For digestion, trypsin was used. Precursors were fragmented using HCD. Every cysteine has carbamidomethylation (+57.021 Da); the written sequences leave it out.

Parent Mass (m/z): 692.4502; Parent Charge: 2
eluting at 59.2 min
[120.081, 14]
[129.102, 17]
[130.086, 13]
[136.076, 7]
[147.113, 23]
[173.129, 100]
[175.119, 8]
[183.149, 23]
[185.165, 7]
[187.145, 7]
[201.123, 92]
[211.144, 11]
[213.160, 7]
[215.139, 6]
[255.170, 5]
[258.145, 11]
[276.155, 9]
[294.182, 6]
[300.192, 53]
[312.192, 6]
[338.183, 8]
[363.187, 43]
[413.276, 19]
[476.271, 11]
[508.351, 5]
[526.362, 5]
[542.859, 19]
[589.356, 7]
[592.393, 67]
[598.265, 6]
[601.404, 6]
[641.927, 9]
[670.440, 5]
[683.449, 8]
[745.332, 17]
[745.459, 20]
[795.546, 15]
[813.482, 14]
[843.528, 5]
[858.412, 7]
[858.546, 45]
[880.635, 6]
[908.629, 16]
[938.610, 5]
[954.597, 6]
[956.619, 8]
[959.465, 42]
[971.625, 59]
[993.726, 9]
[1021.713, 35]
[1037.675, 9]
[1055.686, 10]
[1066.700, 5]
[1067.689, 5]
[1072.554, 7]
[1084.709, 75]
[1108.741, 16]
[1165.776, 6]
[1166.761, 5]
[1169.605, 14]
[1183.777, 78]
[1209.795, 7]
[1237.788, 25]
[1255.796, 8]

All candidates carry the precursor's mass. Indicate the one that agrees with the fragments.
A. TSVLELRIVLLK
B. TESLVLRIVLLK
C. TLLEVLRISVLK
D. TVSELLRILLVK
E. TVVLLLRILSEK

Answer: E

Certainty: 99%
Peak annotations: 129.102 [y1-H2O], 130.086 [y1-NH3], 147.113 [y1], 173.129 [a2], 185.165 [VL-CO internal], 201.123 [b2], 213.160 [VL internal], 258.145 [y2-H2O], 276.155 [y2], 300.192 [b3], 363.187 [y3], 413.276 [b4], 476.271 [y4], 508.351 [b5-H2O], 526.362 [b5], 542.859 [y9^2], 589.356 [y5], 592.393 [y10^2], 641.927 [y11^2], 683.449 [precursor-H2O^2], 745.459 [y6], 795.546 [b7], 858.546 [y7], 880.635 [a8], 908.629 [b8], 954.597 [y8-NH3], 971.625 [y8], 1021.713 [b9], 1066.700 [y9-H2O], 1067.689 [y9-NH3], 1084.709 [y9], 1108.741 [b10], 1165.776 [y10-H2O], 1166.761 [y10-NH3], 1183.777 [y10], 1209.795 [a11], 1237.788 [b11]